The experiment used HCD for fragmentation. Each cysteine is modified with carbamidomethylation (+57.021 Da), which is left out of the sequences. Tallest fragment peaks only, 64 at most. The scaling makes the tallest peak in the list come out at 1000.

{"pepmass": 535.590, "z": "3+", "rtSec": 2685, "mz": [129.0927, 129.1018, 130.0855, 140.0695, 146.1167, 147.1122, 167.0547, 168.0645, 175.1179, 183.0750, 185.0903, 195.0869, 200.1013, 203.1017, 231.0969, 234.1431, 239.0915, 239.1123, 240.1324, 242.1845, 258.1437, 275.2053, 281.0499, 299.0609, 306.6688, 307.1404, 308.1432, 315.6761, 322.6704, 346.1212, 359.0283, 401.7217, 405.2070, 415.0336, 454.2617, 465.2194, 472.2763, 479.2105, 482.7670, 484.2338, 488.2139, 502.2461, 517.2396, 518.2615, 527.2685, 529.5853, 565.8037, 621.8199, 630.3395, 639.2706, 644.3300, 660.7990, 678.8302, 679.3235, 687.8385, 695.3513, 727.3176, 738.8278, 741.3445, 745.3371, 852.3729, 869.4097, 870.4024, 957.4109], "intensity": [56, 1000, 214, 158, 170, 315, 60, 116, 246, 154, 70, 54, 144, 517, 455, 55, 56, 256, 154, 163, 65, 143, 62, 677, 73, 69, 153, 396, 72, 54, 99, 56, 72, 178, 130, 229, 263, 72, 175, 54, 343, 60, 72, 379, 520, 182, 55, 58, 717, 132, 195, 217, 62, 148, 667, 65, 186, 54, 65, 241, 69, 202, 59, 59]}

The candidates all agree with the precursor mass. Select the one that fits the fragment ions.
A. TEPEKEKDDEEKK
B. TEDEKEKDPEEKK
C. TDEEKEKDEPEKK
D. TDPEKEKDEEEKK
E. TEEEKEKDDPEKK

B (TEDEKEKDPEEKK). Tally of matched b and y ions: 4 for A, 9 for B, 7 for C, 2 for D and 4 for E.

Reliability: confident, 99%
Annotation: {"129.1018": "y1-18", "130.0855": "y1-17", "147.1122": "y1", "203.1017": "a2", "231.0969": "b2", "258.1437": "y4-18^2", "275.2053": "y2", "306.6688": "y5-18^2", "315.6761": "y5^2", "346.1212": "b3", "479.2105": "b8-18^2", "488.2139": "b8^2", "529.5853": "precursor-18^3", "565.8037": "y9^2", "630.3395": "y5", "678.8302": "y11-18^2", "679.3235": "y11-17^2", "687.8385": "y11^2", "957.4109": "b8-18"}